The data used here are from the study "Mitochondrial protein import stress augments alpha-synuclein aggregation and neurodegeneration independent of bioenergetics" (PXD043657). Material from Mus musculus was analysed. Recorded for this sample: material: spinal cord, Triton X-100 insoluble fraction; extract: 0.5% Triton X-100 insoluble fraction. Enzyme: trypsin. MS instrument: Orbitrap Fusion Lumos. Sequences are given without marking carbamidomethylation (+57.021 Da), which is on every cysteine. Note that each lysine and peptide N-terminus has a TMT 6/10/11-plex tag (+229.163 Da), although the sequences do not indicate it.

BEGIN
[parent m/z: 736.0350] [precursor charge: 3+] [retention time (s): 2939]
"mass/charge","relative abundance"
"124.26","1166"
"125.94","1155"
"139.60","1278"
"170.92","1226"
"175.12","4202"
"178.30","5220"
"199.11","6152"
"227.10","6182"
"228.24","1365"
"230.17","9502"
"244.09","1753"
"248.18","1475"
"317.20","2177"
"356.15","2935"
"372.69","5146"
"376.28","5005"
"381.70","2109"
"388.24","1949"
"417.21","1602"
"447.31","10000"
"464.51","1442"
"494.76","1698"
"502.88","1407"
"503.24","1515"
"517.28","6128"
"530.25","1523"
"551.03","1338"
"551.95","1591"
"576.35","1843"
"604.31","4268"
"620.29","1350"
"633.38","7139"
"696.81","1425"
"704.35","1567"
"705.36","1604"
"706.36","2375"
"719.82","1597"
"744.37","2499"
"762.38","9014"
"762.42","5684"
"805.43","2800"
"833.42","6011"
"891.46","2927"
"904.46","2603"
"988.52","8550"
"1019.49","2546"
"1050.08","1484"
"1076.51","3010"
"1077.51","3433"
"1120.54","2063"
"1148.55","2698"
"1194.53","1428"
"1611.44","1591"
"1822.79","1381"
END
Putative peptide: SAESTGAADGAAPEEGEAK
Probability correct: 0.99
Mods: only the fixed ones
Theoretical neutral mass: 2205.0803 Da
Precursor error: +1.3 ppm
Intensity explained: 69%
Protein: Brain acid soluble protein 1 (Basp1, Q91XV3)
Residues: 128-146
Taxon: Mus musculus
Precursor neutral mass: 2205.083 Da
Fragment matches:
447.31	y2
230.17	cleaved tag
762.38	b6
988.52	y7
633.38	y4
227.10	internal-PE
199.11	internal-PE-CO
517.28	b3
833.42	b7
762.42	y5
376.28	y1
604.31	b4
1077.51	b10 13C
1076.51	b10
356.15	internal-PEE
891.46	y6
805.43	a7
904.46	b8
1019.49	b9
744.37	b6-H2O
317.20	b1
388.24	b2
576.35	y3
244.09	internal-ADG
494.76	y7++
705.36	b5